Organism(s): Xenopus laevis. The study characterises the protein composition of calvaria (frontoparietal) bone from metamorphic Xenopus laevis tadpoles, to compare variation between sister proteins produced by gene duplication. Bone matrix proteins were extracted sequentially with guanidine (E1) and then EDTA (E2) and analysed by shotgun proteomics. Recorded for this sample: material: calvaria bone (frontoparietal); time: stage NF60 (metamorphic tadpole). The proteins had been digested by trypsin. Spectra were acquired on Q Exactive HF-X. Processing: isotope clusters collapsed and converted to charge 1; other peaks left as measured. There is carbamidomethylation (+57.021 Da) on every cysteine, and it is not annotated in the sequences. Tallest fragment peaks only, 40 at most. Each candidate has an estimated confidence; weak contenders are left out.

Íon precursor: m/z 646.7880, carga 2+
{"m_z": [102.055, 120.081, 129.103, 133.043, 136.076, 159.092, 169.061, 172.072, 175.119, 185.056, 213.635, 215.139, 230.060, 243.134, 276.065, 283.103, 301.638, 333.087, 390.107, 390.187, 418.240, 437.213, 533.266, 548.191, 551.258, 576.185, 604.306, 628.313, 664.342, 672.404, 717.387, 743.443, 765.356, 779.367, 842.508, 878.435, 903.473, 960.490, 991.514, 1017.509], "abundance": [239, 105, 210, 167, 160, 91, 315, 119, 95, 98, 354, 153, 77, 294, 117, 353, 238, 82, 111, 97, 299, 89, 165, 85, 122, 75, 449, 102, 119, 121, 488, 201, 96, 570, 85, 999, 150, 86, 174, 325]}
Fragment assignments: y_1 +R (175.119); y_4 +GSV (418.240); y_5 +D (533.266); y_6 +A (604.306); y_7 +L (717.387); y_8 +W (903.473); y_9 +G (960.490); y_10 +G (1017.509); b_2 +CD (276.065); b_3 +G (333.087); b_4 +G (390.107); b_5 +W (576.185); a_1 (133.043); a_5 (548.191); imm W (159.092)
Ranked matches:
* CDGGWLADGSVR (99%)
Mods: only the fixed ones
Chemical formula: C53H81N17O19S
Bonds covered: 8 of 11